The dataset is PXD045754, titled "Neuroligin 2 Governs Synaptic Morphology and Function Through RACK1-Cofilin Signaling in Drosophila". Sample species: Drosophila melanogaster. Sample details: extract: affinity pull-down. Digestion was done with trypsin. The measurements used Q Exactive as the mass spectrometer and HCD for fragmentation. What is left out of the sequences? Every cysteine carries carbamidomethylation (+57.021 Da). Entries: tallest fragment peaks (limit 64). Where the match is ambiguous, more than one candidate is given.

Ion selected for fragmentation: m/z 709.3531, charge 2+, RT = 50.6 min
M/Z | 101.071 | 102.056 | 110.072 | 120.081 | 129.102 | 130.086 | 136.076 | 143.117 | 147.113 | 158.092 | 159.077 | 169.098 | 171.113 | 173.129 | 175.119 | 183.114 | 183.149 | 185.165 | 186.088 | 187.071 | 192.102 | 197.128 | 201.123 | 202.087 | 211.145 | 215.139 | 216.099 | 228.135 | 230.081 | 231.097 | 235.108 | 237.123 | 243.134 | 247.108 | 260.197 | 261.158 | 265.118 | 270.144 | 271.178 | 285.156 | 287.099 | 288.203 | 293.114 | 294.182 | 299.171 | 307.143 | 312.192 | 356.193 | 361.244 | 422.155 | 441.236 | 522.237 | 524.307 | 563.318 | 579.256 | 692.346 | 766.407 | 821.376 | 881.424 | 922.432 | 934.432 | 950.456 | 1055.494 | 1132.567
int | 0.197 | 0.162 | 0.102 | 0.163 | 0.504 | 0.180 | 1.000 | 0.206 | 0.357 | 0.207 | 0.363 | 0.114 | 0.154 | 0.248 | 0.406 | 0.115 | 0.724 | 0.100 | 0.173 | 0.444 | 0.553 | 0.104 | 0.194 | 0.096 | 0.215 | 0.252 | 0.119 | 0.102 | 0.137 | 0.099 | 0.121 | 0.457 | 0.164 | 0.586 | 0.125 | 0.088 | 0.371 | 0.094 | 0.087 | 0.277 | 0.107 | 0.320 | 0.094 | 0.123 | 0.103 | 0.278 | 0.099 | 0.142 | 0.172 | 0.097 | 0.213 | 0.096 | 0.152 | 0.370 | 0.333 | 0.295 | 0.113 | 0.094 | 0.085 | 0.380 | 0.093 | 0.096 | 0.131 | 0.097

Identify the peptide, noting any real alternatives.
DAVPITEIGSQCK
Confidence: 99%

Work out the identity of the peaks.
y1 (147.113) | y2 (307.143) | y4 (522.237) | y5 (579.256) | y6 (692.346) | y7 (821.376) | y8 (922.432) | y10 (1132.567) | b2 (187.071) | y1-H2O (129.102) | y1-NH3 (130.086) | a2 (159.077) | internal PIT-H2O (294.182) | internal PIT (312.192) | internal PITE (441.236) | imm(Q) (101.071) | imm(E) (102.056)

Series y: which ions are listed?
y1, y2, y4, y5, y6, y7, y8 and y10.

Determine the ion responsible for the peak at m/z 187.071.
The annotation at m/z 187.071 is b2, which stands for the first 2 residues (DA), charge 1+.